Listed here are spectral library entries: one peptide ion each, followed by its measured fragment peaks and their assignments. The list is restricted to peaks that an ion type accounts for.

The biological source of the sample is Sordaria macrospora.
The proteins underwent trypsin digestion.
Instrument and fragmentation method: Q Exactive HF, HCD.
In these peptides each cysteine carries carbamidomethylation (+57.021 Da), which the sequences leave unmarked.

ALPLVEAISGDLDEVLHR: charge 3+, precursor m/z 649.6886
157.134 (7690)[a2]  175.119 (1566)[y1]
183.150 (10000)[int(LP-28)]  185.128 (1675)[b2]
201.089 (2102)[int(EA)]  211.145 (8877)[int(LP)]
213.159 (1296)[int(LV)]  229.119 (1683)[int(VE)]
310.212 (1805)[int(PLV)]  312.177 (1798)[y2]
425.260 (2494)[y3]  439.257 (1792)[int(PLVE)]
510.290 (2001)[int(PLVEA)]  524.330 (1970)[y4]
653.373 (2649)[y5]  768.401 (3047)[y6]
1140.552 (7012)[y10]  1253.651 (1473)[y11]
How sure: firm, 99%

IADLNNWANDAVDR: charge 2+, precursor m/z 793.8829
159.091 (1987)[W immonium]  175.119 (6013)[y1]
290.146 (1672)[y2]  300.156 (10000)[b3]
460.251 (2630)[y4]  575.284 (1727)[y5]
624.300 (1763)[b6-17]  689.322 (2357)[y6]
760.359 (9165)[y7]  946.443 (5504)[y8]
1060.476 (2867)[y9]  1174.525 (6335)[y10]
How sure: firm, 99%

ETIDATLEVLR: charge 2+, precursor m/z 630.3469
175.120 (3123)[y1]  213.086 (3041)[b2-18]
231.096 (923)[b2]  288.203 (726)[y2]
441.196 (823)[b4-18]  516.312 (1626)[y4]
730.446 (4706)[y6]  801.483 (4490)[y7]
916.508 (10000)[y8]  1029.599 (997)[y9]
How sure: firm, 99%